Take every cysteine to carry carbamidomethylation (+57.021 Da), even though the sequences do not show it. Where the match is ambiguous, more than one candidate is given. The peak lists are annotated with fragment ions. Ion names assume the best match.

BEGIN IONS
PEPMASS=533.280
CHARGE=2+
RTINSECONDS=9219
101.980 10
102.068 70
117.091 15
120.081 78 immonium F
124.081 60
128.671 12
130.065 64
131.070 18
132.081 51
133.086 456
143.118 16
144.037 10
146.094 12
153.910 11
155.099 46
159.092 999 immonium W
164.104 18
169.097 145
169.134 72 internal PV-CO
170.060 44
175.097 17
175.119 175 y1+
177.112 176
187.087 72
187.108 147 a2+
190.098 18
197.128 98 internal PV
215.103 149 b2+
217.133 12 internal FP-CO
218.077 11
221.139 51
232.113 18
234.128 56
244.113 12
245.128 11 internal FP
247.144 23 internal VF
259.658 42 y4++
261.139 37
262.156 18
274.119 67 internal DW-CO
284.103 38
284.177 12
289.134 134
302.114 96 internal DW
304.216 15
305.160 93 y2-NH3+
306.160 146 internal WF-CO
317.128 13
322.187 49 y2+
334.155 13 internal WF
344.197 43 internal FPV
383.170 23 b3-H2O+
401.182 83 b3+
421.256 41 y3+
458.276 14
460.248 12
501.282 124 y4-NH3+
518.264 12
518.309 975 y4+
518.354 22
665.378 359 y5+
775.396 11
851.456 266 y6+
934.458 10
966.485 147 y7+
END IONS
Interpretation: VDWFPVFR
Confidence in the match: 0.99
Modified residues: none; Chemical formula: C54H72N12O11; Calculated mass: 1064.5444 Da; Intensity explained: 70%; Bonds covered: 7 of 7; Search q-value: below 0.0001; Protein: Transmembrane protein 43 (TMEM43, Q9BTV4); Protein positions: 334-341

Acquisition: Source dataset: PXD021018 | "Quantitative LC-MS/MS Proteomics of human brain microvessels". Source organism: Homo sapiens. Recorded for this sample: material: brain microvessels; extract: tryptic peptides (FASP). The protease here was trypsin. Recorded with HCD fragmentation (instrument: Q Exactive HF).